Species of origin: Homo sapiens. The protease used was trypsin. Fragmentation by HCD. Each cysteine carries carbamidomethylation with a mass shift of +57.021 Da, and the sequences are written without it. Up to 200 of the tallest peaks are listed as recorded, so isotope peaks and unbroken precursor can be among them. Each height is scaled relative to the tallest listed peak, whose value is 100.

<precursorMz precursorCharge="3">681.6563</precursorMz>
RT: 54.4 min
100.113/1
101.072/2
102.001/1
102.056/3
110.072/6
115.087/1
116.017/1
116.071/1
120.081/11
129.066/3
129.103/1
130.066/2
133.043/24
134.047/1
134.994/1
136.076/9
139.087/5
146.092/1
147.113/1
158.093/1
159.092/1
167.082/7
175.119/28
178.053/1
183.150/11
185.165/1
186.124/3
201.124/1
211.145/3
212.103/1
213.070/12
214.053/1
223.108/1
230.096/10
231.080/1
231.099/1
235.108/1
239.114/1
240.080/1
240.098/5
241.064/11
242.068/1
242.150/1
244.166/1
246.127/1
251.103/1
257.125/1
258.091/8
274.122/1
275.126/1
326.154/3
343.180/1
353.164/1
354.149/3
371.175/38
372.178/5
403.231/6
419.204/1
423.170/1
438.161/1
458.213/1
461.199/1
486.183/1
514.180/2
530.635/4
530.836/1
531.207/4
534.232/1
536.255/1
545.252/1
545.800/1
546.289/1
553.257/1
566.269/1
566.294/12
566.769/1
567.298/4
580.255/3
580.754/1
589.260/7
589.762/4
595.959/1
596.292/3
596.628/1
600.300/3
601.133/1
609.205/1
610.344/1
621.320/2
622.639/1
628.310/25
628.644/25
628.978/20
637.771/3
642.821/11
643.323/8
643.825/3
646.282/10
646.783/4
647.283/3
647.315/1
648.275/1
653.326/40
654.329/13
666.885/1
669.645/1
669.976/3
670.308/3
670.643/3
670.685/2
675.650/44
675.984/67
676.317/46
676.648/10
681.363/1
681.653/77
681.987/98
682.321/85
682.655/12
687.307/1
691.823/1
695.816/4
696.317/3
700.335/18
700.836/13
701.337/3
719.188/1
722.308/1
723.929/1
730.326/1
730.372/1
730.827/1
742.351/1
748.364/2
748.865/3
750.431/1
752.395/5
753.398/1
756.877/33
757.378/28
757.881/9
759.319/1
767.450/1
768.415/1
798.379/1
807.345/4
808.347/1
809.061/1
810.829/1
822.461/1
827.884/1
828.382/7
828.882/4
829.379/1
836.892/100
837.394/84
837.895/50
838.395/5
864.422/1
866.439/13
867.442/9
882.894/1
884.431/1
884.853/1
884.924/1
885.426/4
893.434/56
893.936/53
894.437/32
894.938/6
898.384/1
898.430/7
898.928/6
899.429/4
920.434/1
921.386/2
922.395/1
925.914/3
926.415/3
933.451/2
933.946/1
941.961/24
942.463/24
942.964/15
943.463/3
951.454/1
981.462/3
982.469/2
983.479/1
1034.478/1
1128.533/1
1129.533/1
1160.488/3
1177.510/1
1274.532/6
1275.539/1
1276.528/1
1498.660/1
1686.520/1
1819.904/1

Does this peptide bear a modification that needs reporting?
No modifications to list.

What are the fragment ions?
y1 = 175.119; y3 = 403.231; y4 = 566.294; y5 = 653.326; y6 = 752.395; y7 = 866.439; y8 = 981.462; y9 = 1128.533; y10 2+ = 642.821; y11 2+ = 700.335; y12 2+ = 756.877; y13 2+ = 836.892; y14 2+ = 893.434; y14 3+ = 595.959; y15 2+ = 941.961; y15 3+ = 628.310; b2 = 258.091; b3 = 371.175; b4 = 531.207; b6 = 759.319; b7 2+ = 458.213; b9 = 1177.510; b9 2+ = 589.260; b10 2+ = 646.282; b11 2+ = 695.816; y1-NH3 = 158.093; y11-NH3 2+ = 691.823; y12-NH3 2+ = 748.364; y13-H2O 2+ = 827.884; y13-NH3 2+ = 828.382; y14-H2O 2+ = 884.431; y15-NH3 2+ = 933.451; b2-H2O = 240.080; b3-H2O = 353.164; b7-NH3 = 898.384; b9-NH3 = 1160.488; b9-H2O 2+ = 580.255; b10-NH3 = 1274.532; b10-NH3 2+ = 637.771; b11-NH3 2+ = 687.307; b12-H2O 2+ = 730.326; b12-NH3 2+ = 730.827; b15-H2O 2+ = 925.914; a1 = 133.043; a2 = 230.096; a3 = 343.180; parent-H2O 3+ = 675.650; parent-NH3 3+ = 675.984; parent 3+ = 681.653; int. PI-CO = 183.150; int. PI = 211.145; int. SY-CO = 223.108; int. IC-CO = 246.127; int. SY = 251.103; int. IC = 274.122; int. DRF = 419.204; int. DRFD = 534.232; int. CLDR = 545.252; imm F = 120.081; imm Y = 136.076; a1 iso1 = 134.047; a2 iso1 = 231.099; b3 iso1 = 372.178; y4 iso1 = 567.298; b9-H2O 2+ iso1 = 580.754; b9 2+ iso1 = 589.762; y15 3+ iso1 = 628.644; y15 3+ iso2 = 628.978; y10 2+ iso1 = 643.323; y10 2+ iso2 = 643.825; b10 2+ iso1 = 646.783; b10 2+ iso2 = 647.283; y5 iso1 = 654.329; parent-NH3 3+ iso1 = 676.317; parent-NH3 3+ iso2 = 676.648; parent 3+ iso1 = 681.987; parent 3+ iso2 = 682.321; parent 3+ iso3 = 682.655; b11 2+ iso1 = 696.317; y11 2+ iso1 = 700.836; y11 2+ iso2 = 701.337; y12-NH3 2+ iso1 = 748.865; y6 iso1 = 753.398; y12 2+ iso1 = 757.378; y12 2+ iso2 = 757.881; y13-NH3 2+ iso1 = 828.882; y13-NH3 2+ iso2 = 829.379; y13 2+ iso1 = 837.394; y13 2+ iso2 = 837.895; y13 2+ iso3 = 838.395; y7 iso1 = 867.442; y14 2+ iso1 = 893.936; y14 2+ iso2 = 894.437; y14 2+ iso3 = 894.938; b15-H2O 2+ iso1 = 926.415; y15-NH3 2+ iso1 = 933.946; y15 2+ iso1 = 942.463; y15 2+ iso2 = 942.964; y15 2+ iso3 = 943.463; y8 iso1 = 982.469; y8 iso2 = 983.479; y9 iso1 = 1129.533; b10-NH3 iso1 = 1275.539

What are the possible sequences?
CPICLDRFDNVSYLDR - 99%